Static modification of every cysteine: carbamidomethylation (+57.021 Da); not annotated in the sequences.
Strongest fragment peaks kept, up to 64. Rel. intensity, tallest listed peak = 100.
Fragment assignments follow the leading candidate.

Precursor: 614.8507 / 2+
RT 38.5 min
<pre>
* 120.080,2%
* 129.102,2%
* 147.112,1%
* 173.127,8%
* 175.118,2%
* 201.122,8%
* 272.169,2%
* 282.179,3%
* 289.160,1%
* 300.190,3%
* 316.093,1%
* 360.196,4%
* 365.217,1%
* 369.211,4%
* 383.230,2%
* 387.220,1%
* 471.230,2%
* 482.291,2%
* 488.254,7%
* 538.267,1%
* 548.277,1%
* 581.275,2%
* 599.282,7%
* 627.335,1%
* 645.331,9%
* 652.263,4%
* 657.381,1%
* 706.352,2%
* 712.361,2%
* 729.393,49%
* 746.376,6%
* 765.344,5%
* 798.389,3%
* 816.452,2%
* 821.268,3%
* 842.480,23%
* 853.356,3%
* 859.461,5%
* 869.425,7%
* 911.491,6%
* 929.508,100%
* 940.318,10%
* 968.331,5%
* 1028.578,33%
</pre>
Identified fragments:
m/z 173.127: a2
m/z 175.118: y1
m/z 201.122: b2
m/z 282.179: b3-H2O
m/z 289.160: y3
m/z 300.190: b3
m/z 360.196: y4
m/z 369.211: b4-H2O
m/z 387.220: b4
m/z 471.230: y5-NH3
m/z 482.291: b5-H2O
m/z 488.254: y5
m/z 599.282: y6-NH3
m/z 729.393: y7
m/z 842.480: y8
m/z 911.491: y9-H2O
m/z 929.508: y9
m/z 1028.578: y10
Top hit: SLVSLIQQAGGR, almost certain, 99%
Chemical formula: C52H93N17O17
Monoisotopic mass: 1227.6935 Da
Intensity explained: 75%
Bonds covered: 8 of 11
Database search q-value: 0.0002
Observed mass: 1227.687 Da
Order not shown by the fragments: S1-L2, I6-Q7

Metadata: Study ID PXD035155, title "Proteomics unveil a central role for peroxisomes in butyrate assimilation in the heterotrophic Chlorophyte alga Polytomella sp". The sample under study is from Polytomella sp. SAG 198.80. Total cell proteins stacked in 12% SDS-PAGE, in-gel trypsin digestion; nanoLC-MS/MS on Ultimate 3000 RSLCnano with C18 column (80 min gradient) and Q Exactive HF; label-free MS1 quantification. The sample: strain: SAG 198.80; material: cells; medium: HAP medium with acetate (1 gC/L); time: exponential growth phase. Digestion was done with trypsin. Acquisition was done on Q Exactive HF.